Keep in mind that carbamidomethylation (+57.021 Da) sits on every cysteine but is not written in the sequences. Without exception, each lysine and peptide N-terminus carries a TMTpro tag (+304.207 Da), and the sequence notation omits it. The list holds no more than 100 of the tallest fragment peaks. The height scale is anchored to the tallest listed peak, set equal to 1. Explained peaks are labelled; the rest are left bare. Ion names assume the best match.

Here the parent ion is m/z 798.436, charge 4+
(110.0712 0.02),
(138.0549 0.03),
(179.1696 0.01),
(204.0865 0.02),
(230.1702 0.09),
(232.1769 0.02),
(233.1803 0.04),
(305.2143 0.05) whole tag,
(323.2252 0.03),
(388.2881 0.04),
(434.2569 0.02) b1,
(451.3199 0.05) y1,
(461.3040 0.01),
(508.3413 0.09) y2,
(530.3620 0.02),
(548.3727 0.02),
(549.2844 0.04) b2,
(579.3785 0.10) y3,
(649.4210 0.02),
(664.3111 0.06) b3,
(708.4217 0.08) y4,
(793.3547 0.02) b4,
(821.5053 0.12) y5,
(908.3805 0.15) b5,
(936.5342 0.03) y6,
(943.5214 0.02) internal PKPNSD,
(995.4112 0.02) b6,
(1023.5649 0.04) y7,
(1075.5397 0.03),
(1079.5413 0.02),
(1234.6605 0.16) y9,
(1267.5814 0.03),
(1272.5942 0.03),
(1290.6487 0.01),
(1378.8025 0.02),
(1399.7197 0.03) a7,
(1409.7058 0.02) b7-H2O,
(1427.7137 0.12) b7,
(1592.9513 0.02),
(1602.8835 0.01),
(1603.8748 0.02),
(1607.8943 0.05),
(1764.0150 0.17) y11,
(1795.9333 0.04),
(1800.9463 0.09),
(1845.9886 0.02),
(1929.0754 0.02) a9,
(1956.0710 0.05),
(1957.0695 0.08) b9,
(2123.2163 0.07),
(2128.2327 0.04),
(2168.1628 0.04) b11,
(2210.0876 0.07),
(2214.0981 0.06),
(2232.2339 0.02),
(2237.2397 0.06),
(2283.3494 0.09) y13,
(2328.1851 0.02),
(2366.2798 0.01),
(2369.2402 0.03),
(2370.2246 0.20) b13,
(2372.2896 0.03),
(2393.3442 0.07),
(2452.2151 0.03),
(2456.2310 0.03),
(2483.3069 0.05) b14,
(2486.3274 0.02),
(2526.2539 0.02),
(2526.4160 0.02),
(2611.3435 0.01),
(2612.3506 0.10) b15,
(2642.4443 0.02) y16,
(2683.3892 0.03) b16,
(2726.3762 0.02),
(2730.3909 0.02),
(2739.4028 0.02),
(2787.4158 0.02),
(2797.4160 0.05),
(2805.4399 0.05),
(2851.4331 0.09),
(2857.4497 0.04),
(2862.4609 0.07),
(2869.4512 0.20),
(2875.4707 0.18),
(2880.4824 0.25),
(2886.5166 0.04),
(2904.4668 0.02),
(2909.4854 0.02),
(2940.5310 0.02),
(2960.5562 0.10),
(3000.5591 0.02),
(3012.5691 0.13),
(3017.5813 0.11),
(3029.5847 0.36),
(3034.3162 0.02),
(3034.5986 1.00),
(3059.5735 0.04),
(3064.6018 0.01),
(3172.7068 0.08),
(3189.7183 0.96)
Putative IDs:
  EDDEDSKPKPNSDLEAGK (99%)
Modified residues: only the fixed ones; Chemical formula: C112[13C]28H228N26[15N]8O48; Intensity explained: 28%; Cleavages seen: 15 of 17; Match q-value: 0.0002; Precursor neutral mass: 3189.715 Da

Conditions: The sample was prepared from Rattus norvegicus. Conditions of this sample: material: hippocampus; time: young adult (8 weeks old at start); tmt mix: ethanol gavage and water gavage rats; fraction: 16. The peptides result from digestion with trypsin. Data were collected on Q Exactive HF.